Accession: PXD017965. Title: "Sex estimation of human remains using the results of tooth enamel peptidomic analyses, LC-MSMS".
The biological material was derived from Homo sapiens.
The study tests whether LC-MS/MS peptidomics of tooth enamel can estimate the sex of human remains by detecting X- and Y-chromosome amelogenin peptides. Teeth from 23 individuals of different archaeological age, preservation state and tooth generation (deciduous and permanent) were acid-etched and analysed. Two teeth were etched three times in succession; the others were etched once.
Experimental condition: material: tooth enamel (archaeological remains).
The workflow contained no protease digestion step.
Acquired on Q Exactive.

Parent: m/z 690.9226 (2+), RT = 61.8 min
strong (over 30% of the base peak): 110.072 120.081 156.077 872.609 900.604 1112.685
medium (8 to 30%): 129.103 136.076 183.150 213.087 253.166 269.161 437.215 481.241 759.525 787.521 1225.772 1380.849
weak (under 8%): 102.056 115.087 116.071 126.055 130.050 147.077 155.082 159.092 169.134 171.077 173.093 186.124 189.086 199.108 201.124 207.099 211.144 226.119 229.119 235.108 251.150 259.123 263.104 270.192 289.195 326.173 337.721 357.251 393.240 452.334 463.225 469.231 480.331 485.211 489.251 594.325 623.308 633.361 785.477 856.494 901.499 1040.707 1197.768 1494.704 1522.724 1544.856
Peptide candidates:
1. LRPLPPILPDLH [99%]
Modified residues: none
Taxon: Homo sapiens
Precursor neutral mass: 1379.831 Da
Order taken from the database: L1-R2, P3-L4, P9-D10
Fragment matches: 156.077 y1, 269.161 y2, 481.241 y4, 594.325 y5, 270.192 b2, 480.331 b4, 337.721 b6^2+, 787.521 b7, 900.604 b8, 1112.685 b10, 1225.772 b11, 251.150 y2-18, 253.166 b2-17, 452.334 a4, 759.525 a7, 872.609 a8, 1197.768 a11, 183.150 int. PL-28, 201.124 int. DL-28, 211.144 int. PL, 213.087 int. PD, 229.119 int. DL, 326.173 int. LPD, 633.361 int. PPILPD, 110.072 imm(H)